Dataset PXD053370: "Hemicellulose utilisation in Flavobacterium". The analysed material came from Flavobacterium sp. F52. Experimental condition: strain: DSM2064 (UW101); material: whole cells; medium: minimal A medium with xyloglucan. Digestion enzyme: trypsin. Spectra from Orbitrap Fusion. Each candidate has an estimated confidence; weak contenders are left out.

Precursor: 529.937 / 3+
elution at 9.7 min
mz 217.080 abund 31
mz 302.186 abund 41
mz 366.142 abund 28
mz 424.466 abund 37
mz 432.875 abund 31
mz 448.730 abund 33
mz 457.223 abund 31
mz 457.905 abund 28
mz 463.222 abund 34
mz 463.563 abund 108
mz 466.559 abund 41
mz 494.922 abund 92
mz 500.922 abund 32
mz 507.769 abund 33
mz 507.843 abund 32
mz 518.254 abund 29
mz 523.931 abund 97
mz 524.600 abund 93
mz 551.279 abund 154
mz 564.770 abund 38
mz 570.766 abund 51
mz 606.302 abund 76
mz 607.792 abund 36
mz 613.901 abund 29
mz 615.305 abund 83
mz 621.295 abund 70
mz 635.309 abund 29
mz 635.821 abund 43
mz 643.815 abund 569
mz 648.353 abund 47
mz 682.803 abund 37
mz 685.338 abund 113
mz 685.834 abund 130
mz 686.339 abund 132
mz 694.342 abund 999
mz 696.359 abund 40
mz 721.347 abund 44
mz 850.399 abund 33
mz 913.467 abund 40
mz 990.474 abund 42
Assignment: SLTGQSTQHHIHNK (confidence 0.99)
PTMs: none; Bonds covered: 9 of 13; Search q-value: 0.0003; Residues the ladder does not order: Q8-H9, H10-N13
Marked peaks:
  694.342 y12++
  643.815 y11++
  551.279 y9++
  686.339 y12-NH3++ isotope
  685.834 y12-NH3++
  685.338 y12-H2O++
  523.931 precursor-H2O+++
  615.305 y10++
  606.302 y10-H2O++
  648.353 y5
  721.347 b13++
  913.467 y7
  448.730 y7-NH3++
  507.769 y8++
  500.922 y13+++
  635.309 y11-NH3++